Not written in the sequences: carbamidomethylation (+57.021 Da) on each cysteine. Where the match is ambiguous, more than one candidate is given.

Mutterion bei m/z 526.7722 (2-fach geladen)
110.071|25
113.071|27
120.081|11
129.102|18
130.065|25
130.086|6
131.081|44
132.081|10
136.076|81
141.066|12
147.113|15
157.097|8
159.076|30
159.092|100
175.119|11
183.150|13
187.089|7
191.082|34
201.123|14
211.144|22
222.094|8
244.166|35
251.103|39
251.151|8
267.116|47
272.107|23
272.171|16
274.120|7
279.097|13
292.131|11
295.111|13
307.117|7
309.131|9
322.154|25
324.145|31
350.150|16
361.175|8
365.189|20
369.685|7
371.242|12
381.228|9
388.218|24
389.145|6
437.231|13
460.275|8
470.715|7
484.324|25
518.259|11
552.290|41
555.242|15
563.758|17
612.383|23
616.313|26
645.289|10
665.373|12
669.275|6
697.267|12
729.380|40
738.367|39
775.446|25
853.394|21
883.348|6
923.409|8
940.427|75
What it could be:
1) WHIPMPSGK [probable]
Modifications: none
Elemental formula: C49H73N13O11S
Precursor error: +2.4 ppm
Matched intensity: 20%
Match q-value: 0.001
Taxon: Mus musculus
Order taken from the database: W1-H2, P4-M5, P6-G8
Fragment ions:
147.113 y_1
388.218 y_4
616.313 y_6
324.145 b_2
437.231 b_3
129.102 y_1-H2O
130.086 y_1-NH3
518.259 parent-NH3++
110.071 Imm-H
159.092 Imm-W
Probably mixed in: GTMYWSDWGNHPK (3+), giving b_2 159.076, y_2 244.166, y_5 552.290, y_6 738.367, y_7 853.394, y_8 940.427

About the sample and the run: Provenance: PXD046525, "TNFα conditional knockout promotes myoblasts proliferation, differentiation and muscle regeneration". The sample was taken from Mus musculus. Recorded for this sample: material: primary myoblasts; genotype: floxed control (Tnf flox); time: 2 days differentiation; extract: cytoplasmic protein fraction. Protease for the digest: trypsin. The instrument in this experiment was Orbitrap Exploris 480; ions were fragmented by HCD.